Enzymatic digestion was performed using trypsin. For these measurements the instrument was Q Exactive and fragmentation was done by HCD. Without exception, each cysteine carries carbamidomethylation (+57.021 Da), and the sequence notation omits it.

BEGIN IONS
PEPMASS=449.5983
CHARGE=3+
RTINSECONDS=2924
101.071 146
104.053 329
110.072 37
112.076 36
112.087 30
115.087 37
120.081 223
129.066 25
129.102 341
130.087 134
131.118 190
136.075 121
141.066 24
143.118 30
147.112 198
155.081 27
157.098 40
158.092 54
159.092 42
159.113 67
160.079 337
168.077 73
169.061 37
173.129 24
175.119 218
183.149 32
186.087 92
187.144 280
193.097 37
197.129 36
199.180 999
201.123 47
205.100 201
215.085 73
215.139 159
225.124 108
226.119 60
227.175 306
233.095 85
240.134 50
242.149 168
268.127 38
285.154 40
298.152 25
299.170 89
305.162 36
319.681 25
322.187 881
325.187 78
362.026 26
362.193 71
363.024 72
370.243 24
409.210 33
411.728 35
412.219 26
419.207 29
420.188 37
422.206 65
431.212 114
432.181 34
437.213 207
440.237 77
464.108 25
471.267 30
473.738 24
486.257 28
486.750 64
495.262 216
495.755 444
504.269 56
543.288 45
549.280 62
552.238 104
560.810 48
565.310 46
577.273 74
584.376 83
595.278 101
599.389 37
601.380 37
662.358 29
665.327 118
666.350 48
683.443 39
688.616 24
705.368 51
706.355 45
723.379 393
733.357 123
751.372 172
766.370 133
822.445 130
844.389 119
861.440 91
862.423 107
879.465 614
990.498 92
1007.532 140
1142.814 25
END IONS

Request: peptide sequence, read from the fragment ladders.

Taking the precursor at m/z 449.5983 with its charge of 3+, we get a neutral mass of 1345.773 Da.

From the C-terminus, the y series, with water plus one proton (19.018) as its origin:
y1 147.112: +128.094 = K
y3 409.210: +262.098 = a gap that fits D + F, or M + M (order open)
y4 565.310: +156.100 = R
y5 666.350: +101.040 = T
y6 723.379: +57.029 = G
y7 822.445: +99.066 = V
y8 879.465: +57.020 = G
y9 1007.532: +128.067 = Q
Beyond the last y ion, up to the whole peptide (MH+): 339.25 = an unassigned stretch

That gives [339.25]QGVGTR[262.098]K; these steps do not settle the rest.

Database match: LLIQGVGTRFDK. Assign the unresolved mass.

339.25 Da is LLI, whose residues add up to 339.252.
262.098 Da is FD, whose residues add up to 262.095.
Total: 1345.772 Da calculated, 1345.773 Da from the precursor.

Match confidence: 99%
Annotated peaks:
y1	147.112
y3	409.210
y4	565.310
y5	666.350
y6	723.379
y6²⁺	362.193
y7	822.445
y7²⁺	411.728
y8	879.465
y8²⁺	440.237
y9	1007.532
y9²⁺	504.269
y10²⁺	560.810
b2	227.175
y1-H2O	129.102
y1-NH3	130.087
y6-H2O	705.368
y6-NH3	706.355
y9-NH3	990.498
y9-H2O²⁺	495.262
y9-NH3²⁺	495.755
a2	199.180
int QGV	285.154
int IQG	299.170
int RFD	419.207
immonium Q	101.071
immonium R-NH3	112.087
immonium F	120.081